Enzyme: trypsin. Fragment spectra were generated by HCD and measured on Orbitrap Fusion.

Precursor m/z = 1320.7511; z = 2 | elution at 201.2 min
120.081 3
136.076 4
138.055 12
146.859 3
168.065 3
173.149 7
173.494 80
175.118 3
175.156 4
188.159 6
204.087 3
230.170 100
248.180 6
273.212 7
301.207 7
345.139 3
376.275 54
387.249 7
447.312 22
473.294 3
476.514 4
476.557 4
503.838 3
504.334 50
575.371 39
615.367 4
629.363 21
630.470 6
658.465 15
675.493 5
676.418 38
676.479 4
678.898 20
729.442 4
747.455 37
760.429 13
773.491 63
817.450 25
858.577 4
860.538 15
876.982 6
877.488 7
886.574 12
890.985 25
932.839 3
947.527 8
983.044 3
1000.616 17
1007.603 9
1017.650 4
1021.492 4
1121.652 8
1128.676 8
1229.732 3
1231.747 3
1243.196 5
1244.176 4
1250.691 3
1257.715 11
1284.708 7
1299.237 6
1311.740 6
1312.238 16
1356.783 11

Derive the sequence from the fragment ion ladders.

Precursor (2+) at m/z 1320.7511: neutral mass 2639.488 Da.

y fragments, read from the C-terminus, starting with one water and one proton (19.018):
y1 376.275: +357.257 = K(+229.16)
y2 447.312: +71.037 = A
y3 504.334: +57.022 = G
y4 575.371: +71.037 = A
y5 676.418: +101.047 = T
y6 747.455: +71.037 = A
y7 860.538: +113.083 = L/I
y8 1007.603: +147.065 = F
y9 1121.652: +114.049 = N
y10 1284.708: +163.056 = Y
Delta (MH+ - last y): 1355.79 = an unread stretch

b ladder from the N-terminus, baseline proton = 1.007:
b1 301.207: +300.200 = A with the terminal +229.16
b2 658.465: +357.258 = K(+229.16)
b3 773.491: +115.026 = D
b4 886.574: +113.083 = L/I
b5 1000.616: +114.042 = N
b6 1128.676: +128.060 = Q
b7 1257.715: +129.039 = E
b8 1356.783: +99.068 = V

Match: [+229.1629]-AK[+229.1629]DINQEVYNFLATAGAK[+229.1629], calculated mass 2639.489 Da. The masses do not tell L from I, so that choice is not read from the ladders.

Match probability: 99%
Annotated peaks:
376.275	y1 +K[+229.1629]
447.312	y2 +A
504.334	y3 +G
575.371	y4 +A
676.418	y5 +T
747.455	y6 +A
860.538	y7 +L
1007.603	y8 +F
1121.652	y9 +N
1284.708	y10 +Y
301.207	b1 +[+229.1629]-A
658.465	b2 +K[+229.1629]
773.491	b3 +D
886.574	b4 +I
1000.616	b5 +N
1128.676	b6 +Q
1257.715	b7 +E
1356.783	b8 +V
760.429	b9++ +Y
817.450	b10++ +N
890.985	b11++ +F
947.527	b12++ +L
983.044	b13++ +A
729.442	y6-H2O
273.212	a1
630.470	a2
858.577	a4
1229.732	a7
1311.740	parent-H2O++
1312.238	parent-NH3++
473.294	K[+229.1629]D internal
120.081	immonium F
136.076	immonium Y
230.170	tag ion